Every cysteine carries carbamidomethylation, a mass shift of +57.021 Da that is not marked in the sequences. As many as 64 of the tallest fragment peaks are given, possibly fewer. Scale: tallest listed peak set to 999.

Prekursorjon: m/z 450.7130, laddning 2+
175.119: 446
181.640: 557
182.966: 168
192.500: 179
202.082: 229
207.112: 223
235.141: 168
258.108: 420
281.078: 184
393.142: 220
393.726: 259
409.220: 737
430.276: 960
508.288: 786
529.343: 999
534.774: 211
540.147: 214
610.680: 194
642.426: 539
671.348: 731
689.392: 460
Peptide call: NDYVSFR - probable
Modified residues: none; Formula: C40H57N11O13; Monoisotopic mass: 899.4137 Da; Error: -2.5 ppm; Intensity explained: 35%; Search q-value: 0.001; Protein match: Putative Xaa-Pro aminopeptidase FRA1 (FRA1, Q07825); Residues: 242-248; Protein's organism: Saccharomyces cerevisiae; Neutral mass: 899.411 Da
Interpreted peaks: y4+ 508.288, y3+ 409.220, y5+ 671.348, y1+ 175.119, a2+ 202.082, b3+ 393.142

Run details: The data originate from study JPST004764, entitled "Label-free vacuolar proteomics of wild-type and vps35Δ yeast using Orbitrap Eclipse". Biological source: Saccharomyces cerevisiae. Conditions of this sample: strain: BY4741; material: isolated vacuoles; genotype: wild type; time: stationary phase. Digestion was done with trypsin. Fragment spectra were generated by HCD and measured on Orbitrap Eclipse.